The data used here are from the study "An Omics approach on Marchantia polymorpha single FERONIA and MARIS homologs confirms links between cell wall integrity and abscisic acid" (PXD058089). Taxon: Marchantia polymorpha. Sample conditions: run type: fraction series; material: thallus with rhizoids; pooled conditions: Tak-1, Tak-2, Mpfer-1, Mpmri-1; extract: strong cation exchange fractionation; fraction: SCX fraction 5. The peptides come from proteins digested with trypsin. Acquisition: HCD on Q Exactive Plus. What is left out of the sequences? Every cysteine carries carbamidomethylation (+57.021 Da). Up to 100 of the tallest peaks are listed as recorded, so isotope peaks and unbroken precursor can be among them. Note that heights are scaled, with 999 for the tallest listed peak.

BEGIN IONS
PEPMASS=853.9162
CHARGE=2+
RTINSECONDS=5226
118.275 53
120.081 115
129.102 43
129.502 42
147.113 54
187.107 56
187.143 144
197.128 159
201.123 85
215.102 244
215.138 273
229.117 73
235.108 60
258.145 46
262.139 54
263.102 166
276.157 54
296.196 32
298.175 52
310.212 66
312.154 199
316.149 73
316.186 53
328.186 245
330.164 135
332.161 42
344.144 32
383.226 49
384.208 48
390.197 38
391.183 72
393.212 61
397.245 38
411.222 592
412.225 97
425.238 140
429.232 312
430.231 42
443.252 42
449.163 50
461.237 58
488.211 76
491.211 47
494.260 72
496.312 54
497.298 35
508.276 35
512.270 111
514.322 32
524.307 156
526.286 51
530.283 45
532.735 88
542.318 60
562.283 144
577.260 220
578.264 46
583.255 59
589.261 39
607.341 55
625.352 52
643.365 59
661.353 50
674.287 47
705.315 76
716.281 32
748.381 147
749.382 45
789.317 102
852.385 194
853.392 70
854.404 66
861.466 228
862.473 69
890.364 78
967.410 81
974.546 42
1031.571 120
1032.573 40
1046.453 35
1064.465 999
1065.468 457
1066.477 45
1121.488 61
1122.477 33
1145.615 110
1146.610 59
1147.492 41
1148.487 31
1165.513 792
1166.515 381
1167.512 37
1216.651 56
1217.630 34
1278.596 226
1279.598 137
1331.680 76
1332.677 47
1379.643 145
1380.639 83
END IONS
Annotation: 147.113 (y1 +K) | 276.157 (y2 +E) | 391.183 (y3 +D) | 577.260 (y4 +W) | 705.315 (y5 +Q) | 967.410 (y7 +DF) | 1064.465 (y8 +P) | 532.735 (y8++) | 1165.513 (y9 +T) | 583.255 (y9++) | 1278.596 (y10 +I) | 1379.643 (y11 +T) | 215.102 (b2 +VD) | 328.186 (b3 +L) | 429.232 (b4 +T) | 542.318 (b5 +I) | 643.365 (b6 +T) | 129.102 (y1-H2O) | 258.145 (y2-H2O) | 1046.453 (y8-H2O) | 1147.492 (y9-H2O) | 411.222 (b4-H2O) | 524.307 (b5-H2O) | 625.352 (b6-H2O) | 187.107 (a2) | 514.322 (a5) | 187.143 (int LT-CO) | 197.128 (int LT-H2O) | 201.123 (int DL-CO) | 215.138 (int LT) | 229.117 (int DL) | 298.175 (int TIT-H2O) | 312.154 (int DLT-H2O) | 316.186 (int TIT) | 330.164 (int DLT) | 443.252 (int DLTI) | 488.211 (int PDFQ) | 674.287 (int PDFQW) | 789.317 (int PDFQWD) | 120.081 (Imm-F) | 412.225 (b4-H2O isotope) | 430.231 (b4 isotope) | 578.264 (y4 isotope) | 1065.468 (y8 isotope) | 1066.477 (y8 2nd isotope) | 1148.487 (y9-H2O isotope) | 1166.515 (y9 isotope) | 1167.512 (y9 2nd isotope) | 1279.598 (y10 isotope) | 1380.639 (y11 isotope)
Rank 1: VDLTITPDFQWDEK (0.99)
Modifications: none
Chemical formula: C78H115N17O26
Error: -1.2 ppm
Intensity explained: 69%
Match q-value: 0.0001
Protein's organism: Marchantia polymorpha
Precursor neutral mass: 1705.818 Da
Order not shown by the fragments: V1-D2, D8-F9
Another precursor seems to contribute: FDIDANGILSVTAQDK, charge 2, m/z 853.93; its peaks: 262.139 (y2) | 263.102 (b2) | 390.197 (y3) | 461.237 (y4) | 491.211 (b4) | 562.283 (y5) | 661.353 (y6) | 748.381 (y7) | 861.466 (y8) | 974.546 (y9) | 1031.571 (y10) | 1145.615 (y11) | 1216.651 (y12) | 1331.680 (y13)